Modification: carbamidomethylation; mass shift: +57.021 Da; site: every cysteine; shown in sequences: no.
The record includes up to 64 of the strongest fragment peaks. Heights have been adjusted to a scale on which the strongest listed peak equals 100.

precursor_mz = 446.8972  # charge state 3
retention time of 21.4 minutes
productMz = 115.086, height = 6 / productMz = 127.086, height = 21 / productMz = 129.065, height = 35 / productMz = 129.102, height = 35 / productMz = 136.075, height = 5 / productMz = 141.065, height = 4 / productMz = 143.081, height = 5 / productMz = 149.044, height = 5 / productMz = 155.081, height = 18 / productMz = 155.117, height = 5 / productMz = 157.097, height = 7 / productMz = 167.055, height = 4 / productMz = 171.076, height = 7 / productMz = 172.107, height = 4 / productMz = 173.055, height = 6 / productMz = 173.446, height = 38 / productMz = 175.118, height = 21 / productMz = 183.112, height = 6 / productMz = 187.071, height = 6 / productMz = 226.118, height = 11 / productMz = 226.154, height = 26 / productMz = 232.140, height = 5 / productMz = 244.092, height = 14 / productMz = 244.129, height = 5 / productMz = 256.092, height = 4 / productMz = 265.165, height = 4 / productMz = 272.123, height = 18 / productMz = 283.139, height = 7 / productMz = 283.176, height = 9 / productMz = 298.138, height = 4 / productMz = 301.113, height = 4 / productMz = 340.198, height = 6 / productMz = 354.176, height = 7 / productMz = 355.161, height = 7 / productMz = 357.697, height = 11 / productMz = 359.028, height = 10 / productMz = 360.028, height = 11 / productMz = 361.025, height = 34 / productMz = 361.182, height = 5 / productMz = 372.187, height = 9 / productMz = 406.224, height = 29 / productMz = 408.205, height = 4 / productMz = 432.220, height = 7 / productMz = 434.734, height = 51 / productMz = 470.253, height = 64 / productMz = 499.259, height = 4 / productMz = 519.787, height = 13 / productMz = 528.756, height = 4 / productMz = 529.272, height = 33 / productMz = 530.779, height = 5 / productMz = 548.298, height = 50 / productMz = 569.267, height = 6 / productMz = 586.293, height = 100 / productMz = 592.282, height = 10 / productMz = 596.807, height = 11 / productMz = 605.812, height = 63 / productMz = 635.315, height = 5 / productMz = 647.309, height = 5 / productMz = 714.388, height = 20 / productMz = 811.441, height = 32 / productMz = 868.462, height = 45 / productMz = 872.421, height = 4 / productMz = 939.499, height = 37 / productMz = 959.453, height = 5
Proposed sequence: GADGVAGPKGPAGER [almost certain, 99%]
PTMs: none | Formula: C55H91N19O20 | Theoretical neutral mass: 1337.6688 Da | Matched intensity: 78% | Source protein: Collagen alpha-1(I) chain (COL1A1, P02452) | Location: 497-511 | Protein's organism: Homo sapiens | Observed mass: 1337.670 Da | Peptide ends: one end was not made by the enzyme | Order taken from the database: G1-A2, G13-E14
Annotation:
127.086  GP-CO internal
129.065  b2
129.102  GV-CO internal
155.081  GP internal
157.097  GV internal
173.055  DG internal
175.118  y1
187.071  AD internal
226.118  AGP internal
226.154  PK internal
244.092  b3
272.123  DGV internal
283.139  GPAG internal
283.176  GPK internal
301.113  b4
340.198  GPKG internal
355.161  PAGE internal
357.697  y7(2+)
361.182  y3
406.224  y8(2+)
432.220  y4
434.734  y9(2+)
470.253  y10(2+)
519.787  y11(2+)
529.272  y5
548.298  y12(2+)
569.267  y6-NH3
586.293  y6
596.807  y13-H2O(2+)
605.812  y13(2+)
714.388  y7
811.441  y8
868.462  y9
939.499  y10

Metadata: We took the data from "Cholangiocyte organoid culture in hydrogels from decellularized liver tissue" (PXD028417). The specimen is from Homo sapiens. Sample details: run type: medium control; material: liver extracellular matrix hydrogel without cells; medium: human liver extracellular matrix hydrogel. Proteolysis was carried out with trypsin. Data were collected with HCD fragmentation on Orbitrap Fusion.